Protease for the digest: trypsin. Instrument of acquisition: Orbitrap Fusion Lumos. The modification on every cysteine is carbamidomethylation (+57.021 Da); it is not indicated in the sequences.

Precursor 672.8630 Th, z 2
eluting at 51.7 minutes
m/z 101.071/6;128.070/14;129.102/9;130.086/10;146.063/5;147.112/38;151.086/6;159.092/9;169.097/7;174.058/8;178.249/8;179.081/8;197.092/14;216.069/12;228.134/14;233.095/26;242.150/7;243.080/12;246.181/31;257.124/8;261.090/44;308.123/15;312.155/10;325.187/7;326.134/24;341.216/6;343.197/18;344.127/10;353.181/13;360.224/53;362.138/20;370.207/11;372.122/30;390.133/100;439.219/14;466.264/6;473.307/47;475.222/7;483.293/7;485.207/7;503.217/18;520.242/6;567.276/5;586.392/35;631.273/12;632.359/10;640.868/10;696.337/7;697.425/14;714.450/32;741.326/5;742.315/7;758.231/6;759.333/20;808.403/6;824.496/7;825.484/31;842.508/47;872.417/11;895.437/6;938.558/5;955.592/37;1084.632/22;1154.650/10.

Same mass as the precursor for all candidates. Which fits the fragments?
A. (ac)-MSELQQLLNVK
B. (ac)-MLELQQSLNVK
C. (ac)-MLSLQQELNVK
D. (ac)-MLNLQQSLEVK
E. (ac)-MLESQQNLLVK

Answer A: (ac)-MSELQQLLNVK.

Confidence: probable, 85%
Peak annotations: {"390.133": "b3", "360.224": "y3", "842.508": "y7", "473.307": "y4", "261.090": "b2", "147.112": "y1", "955.592": "y8", "586.392": "y5", "714.450": "y6", "246.181": "y2", "825.484": "y7-NH3", "372.122": "b3-H2O", "233.095": "a2", "1084.632": "y9", "362.138": "a3", "759.333": "b6", "343.197": "y3-NH3", "503.217": "b4", "697.425": "y6-NH3", "228.134": "LN internal", "631.273": "b5", "243.080": "b2-H2O", "872.417": "b7", "370.207": "LQQ internal", "130.086": "y1-NH3", "1154.650": "y10-NH3", "129.102": "y1-H2O", "257.124": "QQ internal", "174.058": "b1", "475.222": "a4", "483.293": "LQQL internal", "485.207": "b4-H2O", "242.150": "LQ internal", "341.216": "LLN internal", "101.071": "imm(Q)", "146.063": "a1", "741.326": "b6-H2O", "938.558": "y8-NH3"}